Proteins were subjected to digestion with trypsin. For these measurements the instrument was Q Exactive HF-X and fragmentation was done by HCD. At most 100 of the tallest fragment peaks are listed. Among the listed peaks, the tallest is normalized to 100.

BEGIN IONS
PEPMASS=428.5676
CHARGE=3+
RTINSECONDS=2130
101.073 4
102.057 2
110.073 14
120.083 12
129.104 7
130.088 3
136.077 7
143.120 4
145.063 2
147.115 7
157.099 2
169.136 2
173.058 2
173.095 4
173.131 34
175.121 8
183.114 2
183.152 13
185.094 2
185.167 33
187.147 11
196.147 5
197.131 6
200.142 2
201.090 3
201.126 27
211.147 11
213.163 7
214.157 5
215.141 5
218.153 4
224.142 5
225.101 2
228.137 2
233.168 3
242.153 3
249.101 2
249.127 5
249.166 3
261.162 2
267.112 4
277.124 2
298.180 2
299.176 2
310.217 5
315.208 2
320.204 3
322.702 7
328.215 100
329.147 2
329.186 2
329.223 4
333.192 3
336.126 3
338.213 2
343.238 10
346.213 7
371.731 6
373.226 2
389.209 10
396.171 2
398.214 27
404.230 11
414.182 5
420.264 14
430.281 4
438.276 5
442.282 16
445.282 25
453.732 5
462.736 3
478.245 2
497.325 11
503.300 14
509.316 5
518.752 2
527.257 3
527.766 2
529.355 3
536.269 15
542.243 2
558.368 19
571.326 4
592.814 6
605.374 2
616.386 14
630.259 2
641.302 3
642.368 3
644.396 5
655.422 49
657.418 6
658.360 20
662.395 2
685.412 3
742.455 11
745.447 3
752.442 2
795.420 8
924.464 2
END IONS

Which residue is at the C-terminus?
It is arginine (R).

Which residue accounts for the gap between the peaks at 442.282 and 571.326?
The separation is 129.044, consistent with glutamate (E) at residue mass 129.043.

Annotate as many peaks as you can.
185.167,a2
398.214,y7++
658.360,y6
442.282,y4
536.269,y9++
110.073,imm. H
120.083,imm. F
389.209,y7-H2O++
175.121,y1
795.420,y7
213.163,b2
592.814,y10++
453.732,y8-H2O++
414.182,FEH internal
571.326,y5
462.736,y8++
924.464,y8
102.057,imm. E
396.171,FEH-H2O internal

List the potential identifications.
{"VIFEHSEPAVR": "almost certain, 99%"}
Further peaks fit a co-eluting peptide: ISPLVQAK/2 at m/z 428.27, with y1 147.115, b2 201.126, y2 218.153, b3 298.180, y3 346.213, y4 445.282, y5 558.368, y6 655.422, y7 742.455